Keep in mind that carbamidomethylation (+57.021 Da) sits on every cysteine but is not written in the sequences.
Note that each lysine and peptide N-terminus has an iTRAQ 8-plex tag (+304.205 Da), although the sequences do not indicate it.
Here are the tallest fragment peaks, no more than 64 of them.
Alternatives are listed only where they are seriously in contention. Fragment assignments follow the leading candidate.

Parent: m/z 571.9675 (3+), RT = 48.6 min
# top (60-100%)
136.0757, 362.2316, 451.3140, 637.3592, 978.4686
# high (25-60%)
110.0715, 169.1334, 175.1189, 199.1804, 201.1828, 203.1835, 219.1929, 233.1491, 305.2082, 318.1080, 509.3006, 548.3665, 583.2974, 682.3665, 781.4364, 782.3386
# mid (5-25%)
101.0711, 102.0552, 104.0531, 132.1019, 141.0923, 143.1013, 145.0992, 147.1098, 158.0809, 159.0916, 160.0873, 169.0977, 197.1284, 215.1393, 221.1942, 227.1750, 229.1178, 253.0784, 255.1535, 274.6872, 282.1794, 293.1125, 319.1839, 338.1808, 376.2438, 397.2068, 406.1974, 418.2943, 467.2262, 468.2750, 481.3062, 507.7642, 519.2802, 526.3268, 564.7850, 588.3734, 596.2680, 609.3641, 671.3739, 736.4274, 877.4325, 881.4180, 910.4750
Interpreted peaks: 101.0711 = immonium Q | 102.0552 = immonium E | 136.0757 = immonium Y | 159.0916 = immonium W | 175.1189 = y(1) | 338.1808 = y(2) | 362.2316 = b(1) | 467.2262 = y(3) | 481.3062 = a(2) | 509.3006 = b(2) | 596.2680 = y(4) | 609.3641 = a(3) | 637.3592 = b(3) | 736.4274 = b(4) | 782.3386 = y(5) | 881.4180 = y(6) | 978.4686 = y(7)
Proposed peptide: GFQVPVWEEYR
Probability: 0.99
Chemical formula: C74[13C]7H116N19[15N]O21; Calculated mass: 1712.8829 Da; Precursor error: -1.3 ppm; Protein: L-fucose mutarotase (C7M84_007732, A0A3R7ST30); Position in protein: 120-130; Neutral mass: 1712.881 Da; Order not shown by the fragments: none

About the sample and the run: Sampled organism(s): Penaeus vannamei. Sample details: material: hepatopancreas; treatment: white spot syndrome virus infection; time: 12 h post infection. Protein digestion was performed with trypsin. Spectra were acquired on Q Exactive HF.